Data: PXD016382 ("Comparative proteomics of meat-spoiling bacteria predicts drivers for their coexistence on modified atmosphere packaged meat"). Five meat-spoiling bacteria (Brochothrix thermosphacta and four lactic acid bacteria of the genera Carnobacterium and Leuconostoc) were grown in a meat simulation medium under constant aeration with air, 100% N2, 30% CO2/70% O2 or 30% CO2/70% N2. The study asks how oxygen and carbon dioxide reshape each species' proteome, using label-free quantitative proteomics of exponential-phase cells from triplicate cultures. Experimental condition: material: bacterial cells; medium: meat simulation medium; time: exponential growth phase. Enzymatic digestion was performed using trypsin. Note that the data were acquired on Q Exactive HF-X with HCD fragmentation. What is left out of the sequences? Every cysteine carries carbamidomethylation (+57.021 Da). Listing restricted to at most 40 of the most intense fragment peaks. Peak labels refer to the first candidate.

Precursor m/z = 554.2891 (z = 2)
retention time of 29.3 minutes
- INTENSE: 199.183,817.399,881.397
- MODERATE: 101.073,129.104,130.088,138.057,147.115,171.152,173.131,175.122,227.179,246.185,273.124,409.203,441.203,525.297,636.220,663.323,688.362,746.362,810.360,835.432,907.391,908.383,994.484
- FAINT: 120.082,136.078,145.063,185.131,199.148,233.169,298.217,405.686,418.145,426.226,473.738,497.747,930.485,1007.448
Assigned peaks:
imm Q 101.073
y1-H2O 129.104
y1-NH3 130.088
y1 147.115
internal-IA 185.131
a2 199.183
b2 227.179
y2 246.185
b3 298.217
y6²⁺ 405.686
y7-CH4SO²⁺ 409.203
internal-CQE 418.145
y7²⁺ 441.203
y8²⁺ 497.747
y5 663.323
y6-CH4SO 746.362
y6 810.360
y7-CH4SO 817.399
y7 881.397
y8-CH4SO 930.485
y8 994.484
Interpretation: IIAM[Oxidation]CQEVK
Certainty: confident, 99%
Modifications: oxidation on M4
Elemental formula: C46H82N12O15S2
Precursor mass error: +15.6 ppm
Backbone bonds with an ion: 6 of 8
Precursor neutral mass: 1106.564 Da
Residues the ladder does not order: C5-E7